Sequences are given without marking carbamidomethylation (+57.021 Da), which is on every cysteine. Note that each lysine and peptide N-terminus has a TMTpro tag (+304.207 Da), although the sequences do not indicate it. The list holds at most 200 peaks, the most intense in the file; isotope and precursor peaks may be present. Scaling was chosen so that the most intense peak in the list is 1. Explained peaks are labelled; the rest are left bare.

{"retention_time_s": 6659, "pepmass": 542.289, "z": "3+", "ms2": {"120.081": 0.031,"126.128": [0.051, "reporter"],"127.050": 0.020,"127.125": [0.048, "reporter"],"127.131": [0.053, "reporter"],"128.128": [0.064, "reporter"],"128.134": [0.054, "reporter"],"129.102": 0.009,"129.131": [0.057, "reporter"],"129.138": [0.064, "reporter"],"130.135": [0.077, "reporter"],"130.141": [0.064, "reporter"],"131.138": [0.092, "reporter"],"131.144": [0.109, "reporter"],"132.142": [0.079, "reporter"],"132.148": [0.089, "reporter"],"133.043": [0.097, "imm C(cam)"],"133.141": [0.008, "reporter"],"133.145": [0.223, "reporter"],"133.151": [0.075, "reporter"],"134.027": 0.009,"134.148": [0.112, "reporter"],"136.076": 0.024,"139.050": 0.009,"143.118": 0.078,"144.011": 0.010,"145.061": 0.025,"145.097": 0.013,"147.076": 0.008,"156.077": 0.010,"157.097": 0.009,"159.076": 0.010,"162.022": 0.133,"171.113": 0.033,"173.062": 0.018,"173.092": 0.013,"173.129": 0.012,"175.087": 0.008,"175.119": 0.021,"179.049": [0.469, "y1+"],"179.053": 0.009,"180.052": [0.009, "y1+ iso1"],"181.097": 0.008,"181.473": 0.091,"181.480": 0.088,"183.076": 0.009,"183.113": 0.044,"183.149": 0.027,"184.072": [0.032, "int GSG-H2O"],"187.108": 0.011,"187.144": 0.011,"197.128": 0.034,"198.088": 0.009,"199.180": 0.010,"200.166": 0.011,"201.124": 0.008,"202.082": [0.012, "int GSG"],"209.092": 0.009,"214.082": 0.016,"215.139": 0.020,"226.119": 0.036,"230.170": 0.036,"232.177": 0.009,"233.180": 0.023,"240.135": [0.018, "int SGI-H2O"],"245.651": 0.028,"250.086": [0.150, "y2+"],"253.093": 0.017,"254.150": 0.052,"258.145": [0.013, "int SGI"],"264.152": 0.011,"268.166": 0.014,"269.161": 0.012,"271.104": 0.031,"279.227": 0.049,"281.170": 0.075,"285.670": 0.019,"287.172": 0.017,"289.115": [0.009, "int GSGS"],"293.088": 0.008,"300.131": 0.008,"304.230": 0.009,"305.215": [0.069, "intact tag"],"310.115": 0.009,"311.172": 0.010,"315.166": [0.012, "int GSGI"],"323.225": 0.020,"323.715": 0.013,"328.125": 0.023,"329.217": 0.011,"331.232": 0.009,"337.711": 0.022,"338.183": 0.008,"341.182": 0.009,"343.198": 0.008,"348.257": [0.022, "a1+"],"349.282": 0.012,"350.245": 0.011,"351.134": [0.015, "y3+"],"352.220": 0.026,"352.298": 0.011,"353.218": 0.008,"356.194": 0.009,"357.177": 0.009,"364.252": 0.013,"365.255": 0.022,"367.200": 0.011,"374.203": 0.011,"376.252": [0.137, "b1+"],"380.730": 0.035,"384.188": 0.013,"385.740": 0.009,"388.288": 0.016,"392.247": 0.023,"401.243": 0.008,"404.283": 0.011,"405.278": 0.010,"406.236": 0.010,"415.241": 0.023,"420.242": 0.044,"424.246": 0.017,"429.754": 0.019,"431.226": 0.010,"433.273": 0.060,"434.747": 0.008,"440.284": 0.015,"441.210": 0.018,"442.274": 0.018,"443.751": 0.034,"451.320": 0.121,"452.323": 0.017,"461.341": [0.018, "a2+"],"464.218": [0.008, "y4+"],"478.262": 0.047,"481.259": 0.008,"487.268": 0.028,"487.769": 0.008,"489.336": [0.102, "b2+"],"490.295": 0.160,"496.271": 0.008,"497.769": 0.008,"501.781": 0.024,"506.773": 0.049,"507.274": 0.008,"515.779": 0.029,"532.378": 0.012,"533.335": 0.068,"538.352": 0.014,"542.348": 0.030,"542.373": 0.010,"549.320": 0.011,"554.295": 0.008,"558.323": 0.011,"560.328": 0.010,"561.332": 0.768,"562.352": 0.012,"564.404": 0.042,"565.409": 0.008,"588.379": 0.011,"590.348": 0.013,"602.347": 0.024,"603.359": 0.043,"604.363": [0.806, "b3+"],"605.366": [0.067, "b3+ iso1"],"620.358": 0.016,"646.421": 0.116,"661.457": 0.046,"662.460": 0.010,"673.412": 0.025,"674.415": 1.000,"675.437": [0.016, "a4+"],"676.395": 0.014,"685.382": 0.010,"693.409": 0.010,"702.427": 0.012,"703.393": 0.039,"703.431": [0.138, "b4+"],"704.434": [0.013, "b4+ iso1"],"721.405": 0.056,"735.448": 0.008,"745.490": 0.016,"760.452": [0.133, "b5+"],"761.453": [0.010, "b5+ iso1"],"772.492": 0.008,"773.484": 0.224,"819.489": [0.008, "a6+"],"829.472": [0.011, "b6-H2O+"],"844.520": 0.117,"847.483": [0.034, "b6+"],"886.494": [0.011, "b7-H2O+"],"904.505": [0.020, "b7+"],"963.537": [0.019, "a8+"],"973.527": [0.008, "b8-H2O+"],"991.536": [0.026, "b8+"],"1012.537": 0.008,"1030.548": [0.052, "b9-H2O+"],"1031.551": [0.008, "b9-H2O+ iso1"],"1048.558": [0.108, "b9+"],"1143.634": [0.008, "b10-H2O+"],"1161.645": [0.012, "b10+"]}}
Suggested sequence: ALDVGSGSGILTAC (almost certain, 99%)
Chemical formula: C62[13C]7H118N16[15N]2O24S
Calculated mass: 1623.8463 Da
Bond coverage: 13 of 13
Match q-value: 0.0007
Residues whose order the peaks leave open: none

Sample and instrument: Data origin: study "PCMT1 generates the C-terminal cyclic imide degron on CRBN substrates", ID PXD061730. The study covers Homo sapiens and Mus musculus. The sample: run type: fraction series; material: hippocampus; tmt channels: wild type and Crbn knockout mice (4 each); fraction: 7. The proteins were cleaved with trypsin. Instrument used: Orbitrap Eclipse. Fragmentation used: HCD.